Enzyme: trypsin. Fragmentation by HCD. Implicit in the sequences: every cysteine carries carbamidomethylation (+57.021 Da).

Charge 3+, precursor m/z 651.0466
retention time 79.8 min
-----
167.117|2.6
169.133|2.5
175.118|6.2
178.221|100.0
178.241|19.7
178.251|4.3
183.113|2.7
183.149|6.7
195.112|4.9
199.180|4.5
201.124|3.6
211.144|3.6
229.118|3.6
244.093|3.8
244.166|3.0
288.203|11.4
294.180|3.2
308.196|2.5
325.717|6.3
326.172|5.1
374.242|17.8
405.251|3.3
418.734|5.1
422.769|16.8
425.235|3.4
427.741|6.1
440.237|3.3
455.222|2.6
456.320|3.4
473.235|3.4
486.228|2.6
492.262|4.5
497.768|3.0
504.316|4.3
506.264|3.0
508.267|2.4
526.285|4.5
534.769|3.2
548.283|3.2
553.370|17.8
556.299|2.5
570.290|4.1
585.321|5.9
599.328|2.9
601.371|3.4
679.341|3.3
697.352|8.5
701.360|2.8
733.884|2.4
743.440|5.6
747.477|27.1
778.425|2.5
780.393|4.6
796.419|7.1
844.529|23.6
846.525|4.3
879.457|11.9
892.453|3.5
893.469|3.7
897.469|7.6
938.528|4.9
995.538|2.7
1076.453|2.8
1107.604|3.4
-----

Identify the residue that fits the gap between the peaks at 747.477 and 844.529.
A difference of 97.052 is observed; it matches proline (P), residue mass 97.053.

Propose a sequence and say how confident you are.
NEKPVEVTPLPPPPPLVK
Est. probability: 99%
Alternatives: none

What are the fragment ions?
{"y4": 456.320, "y5 +P": 553.370, "y6 2+ +P": 325.717, "y7 +P": 747.477, "y7 2+": 374.242, "y8 +P": 844.529, "y8 2+": 422.769, "b2 +NE": 244.093, "b6": 697.352, "b7 +V": 796.419, "b8 +T": 897.469, "b9 2+ +P": 497.768, "b10 +L": 1107.604, "b6-H2O": 679.341, "b8-H2O": 879.457, "b8-H2O 2+": 440.237, "internal PLP": 308.196, "internal PVE": 326.172, "internal PLPP": 405.251, "internal PPPLV": 504.316, "internal PVEVT": 526.285, "internal PPPPLV": 601.371}

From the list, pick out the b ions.
b2, b6, b7, b8, b9 and b10.